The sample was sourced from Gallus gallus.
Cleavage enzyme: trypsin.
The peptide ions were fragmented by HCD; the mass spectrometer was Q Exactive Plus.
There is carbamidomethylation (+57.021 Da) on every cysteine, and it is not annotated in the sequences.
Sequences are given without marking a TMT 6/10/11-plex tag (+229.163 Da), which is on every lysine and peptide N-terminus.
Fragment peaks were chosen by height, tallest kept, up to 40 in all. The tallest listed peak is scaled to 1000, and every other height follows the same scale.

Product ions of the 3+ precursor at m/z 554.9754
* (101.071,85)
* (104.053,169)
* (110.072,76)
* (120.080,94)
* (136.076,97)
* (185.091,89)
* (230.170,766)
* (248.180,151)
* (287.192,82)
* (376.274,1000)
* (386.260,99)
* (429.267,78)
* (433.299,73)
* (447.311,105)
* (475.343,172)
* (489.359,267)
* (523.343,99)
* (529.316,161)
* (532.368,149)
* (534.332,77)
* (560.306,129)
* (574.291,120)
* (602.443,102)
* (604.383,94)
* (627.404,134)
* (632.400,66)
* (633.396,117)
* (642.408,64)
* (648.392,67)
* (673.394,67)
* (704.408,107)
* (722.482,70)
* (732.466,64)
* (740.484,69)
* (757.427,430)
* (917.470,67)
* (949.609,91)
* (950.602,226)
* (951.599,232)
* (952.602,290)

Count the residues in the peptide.
It has 12 residues.

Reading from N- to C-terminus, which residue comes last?
Lysine, written K.

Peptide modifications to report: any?
No modifications to list.

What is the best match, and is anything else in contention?
EAVIDMAGDGVK
P(correct): 0.99
Other candidates: none

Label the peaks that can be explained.
m/z 104.053: M immonium
m/z 230.170: whole tag
m/z 376.274: y1
m/z 475.343: y2
m/z 529.316: b3
m/z 532.368: y3
m/z 704.408: y5
m/z 757.427: b5

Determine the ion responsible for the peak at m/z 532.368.
The ion observed at m/z 532.368 is y3. It represents the last 3 residues (GVK), charge 1+.

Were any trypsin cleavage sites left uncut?
Missed sites: 0.